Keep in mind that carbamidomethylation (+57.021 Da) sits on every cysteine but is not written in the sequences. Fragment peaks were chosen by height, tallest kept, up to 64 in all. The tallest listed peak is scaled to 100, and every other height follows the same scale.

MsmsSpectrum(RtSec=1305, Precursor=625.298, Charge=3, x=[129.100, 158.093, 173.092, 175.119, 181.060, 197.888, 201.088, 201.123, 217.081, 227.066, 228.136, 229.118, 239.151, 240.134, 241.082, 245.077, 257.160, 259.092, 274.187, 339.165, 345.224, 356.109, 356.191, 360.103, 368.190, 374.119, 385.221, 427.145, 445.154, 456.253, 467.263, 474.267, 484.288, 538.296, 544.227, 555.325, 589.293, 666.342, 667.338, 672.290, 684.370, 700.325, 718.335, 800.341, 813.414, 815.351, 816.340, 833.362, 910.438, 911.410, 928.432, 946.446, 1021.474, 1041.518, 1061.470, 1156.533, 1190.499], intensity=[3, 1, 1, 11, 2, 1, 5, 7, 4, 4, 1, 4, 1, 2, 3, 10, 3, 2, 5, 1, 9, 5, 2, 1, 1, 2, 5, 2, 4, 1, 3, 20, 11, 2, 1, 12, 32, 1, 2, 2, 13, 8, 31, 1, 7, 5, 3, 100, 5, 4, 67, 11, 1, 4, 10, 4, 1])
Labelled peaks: y1 (175.119), y2 (274.187), y3 (345.224), y4 (474.267), y5 (589.293), y6 (718.335), y7 (833.362), y8 (946.446), y9 (1061.470), b2 (257.160), b3 (385.221), b4 (484.288), b5 (555.325), b6 (684.370), b7 (813.414), b8 (928.432), b9 (1041.518), y1-NH3 (158.093), y4-H2O (456.253), y6-H2O (700.325), y7-H2O (815.351), y7-NH3 (816.340), b2-H2O (239.151), b2-NH3 (240.134), b3-NH3 (368.190), b4-NH3 (467.263), b5-NH3 (538.296), b6-NH3 (667.338), b8-NH3 (911.410), internal AE-CO (173.092), internal AE (201.088), internal DI-CO (201.123), internal ED-CO (217.081), internal ED-H2O (227.066), internal QV (228.136), internal DI (229.118), internal EE-H2O (241.082), internal ED (245.077), internal EE (259.092), internal EED-H2O (356.109), internal QQV (356.191), internal DED (360.103), internal EED (374.119), internal AEED (445.154)
Peptide: KQQVAEEDIDEDEAVR [99%]
Mods: none | Molecular formula: C76H124N22O33 | Explained intensity: 94% | From protein: DUF7721 domain-containing protein (SMACR_00186, A0A8S9A4J2) | Precursor neutral mass: 1872.872 Da

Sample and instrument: Sample source (organism): Sordaria macrospora. Sample details: strain: R19027 (wild type); genotype: wild type; genome: PRJNA391581; material: mycelium; time: 7 days; medium: BMM liquid medium; method: trypsin digestion, pH 8. Cleaved with trypsin.